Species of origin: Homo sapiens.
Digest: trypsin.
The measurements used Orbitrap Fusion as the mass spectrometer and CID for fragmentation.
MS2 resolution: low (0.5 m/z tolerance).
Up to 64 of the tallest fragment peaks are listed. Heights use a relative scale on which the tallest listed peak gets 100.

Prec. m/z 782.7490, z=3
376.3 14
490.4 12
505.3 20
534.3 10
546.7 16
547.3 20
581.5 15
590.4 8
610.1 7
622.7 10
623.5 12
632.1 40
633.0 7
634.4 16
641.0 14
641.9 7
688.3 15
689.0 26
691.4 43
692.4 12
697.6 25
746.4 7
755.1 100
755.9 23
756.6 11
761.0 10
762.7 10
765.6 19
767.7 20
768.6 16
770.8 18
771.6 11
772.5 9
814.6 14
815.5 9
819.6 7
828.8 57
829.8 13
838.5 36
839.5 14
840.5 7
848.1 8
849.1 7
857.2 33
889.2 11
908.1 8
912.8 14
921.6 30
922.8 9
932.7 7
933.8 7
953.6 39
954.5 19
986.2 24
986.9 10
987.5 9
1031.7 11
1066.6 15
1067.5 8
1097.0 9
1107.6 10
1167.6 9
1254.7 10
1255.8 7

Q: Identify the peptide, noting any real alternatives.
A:
* [TMT6plex]-LHSSNPNLSTLDFGEEK[TMT6plex] (prob. 0.99)

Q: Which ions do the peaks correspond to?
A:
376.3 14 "y1"
490.4 12 "b7(2+)"
505.3 20 "y2"
534.3 10 "?"
546.7 16 "?"
547.3 20 "?"
581.5 15 "b9-H2O(2+)"
590.4 8 "b9(2+)"
610.1 7 "?"
622.7 10 "?"
623.5 12 "?"
632.1 40 "b10-H2O(2+)"
633.0 7 "?"
634.4 16 "y3"
641.0 14 "b10(2+)"
641.9 7 "?"
688.3 15 "?"
689.0 26 "?"
691.4 43 "y4"
692.4 12 "y4 M+1"
697.6 25 "b11(2+)"
746.4 7 "?"
755.1 100 "b12(2+)"
755.9 23 "?"
756.6 11 "?"
761.0 10 "?"
762.7 10 "?"
765.6 19 "?"
767.7 20 "?"
768.6 16 "?"
770.8 18 "?"
771.6 11 "?"
772.5 9 "?"
814.6 14 "?"
815.5 9 "?"
819.6 7 "b13-H2O(2+)"
828.8 57 "b13(2+)"
829.8 13 "?"
838.5 36 "y5"
839.5 14 "y5 M+1"
840.5 7 "?"
848.1 8 "b14-H2O(2+)"
849.1 7 "?"
857.2 33 "b14(2+)"
889.2 11 "?"
908.1 8 "?"
912.8 14 "?"
921.6 30 "b15(2+)"
922.8 9 "?"
932.7 7 "?"
933.8 7 "y15(2+)"
953.6 39 "y6"
954.5 19 "y6 M+1"
986.2 24 "b16(2+)"
986.9 10 "?"
987.5 9 "?"
1031.7 11 "?"
1066.6 15 "y7"
1067.5 8 "y7 M+1"
1097.0 9 "?"
1107.6 10 "?"
1167.6 9 "y8"
1254.7 10 "y9"
1255.8 7 "y9 M+1"

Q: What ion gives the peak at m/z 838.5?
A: The annotation at m/z 838.5 is y5, which stands for the last 5 residues (FGEEK), charge 1+.

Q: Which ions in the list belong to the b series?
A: b7, b9, b10, b11, b12, b13, b14, b15 and b16.

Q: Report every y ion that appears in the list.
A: y1, y2, y3, y4, y5, y6, y7, y8, y9 and y15.

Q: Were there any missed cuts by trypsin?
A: It has none.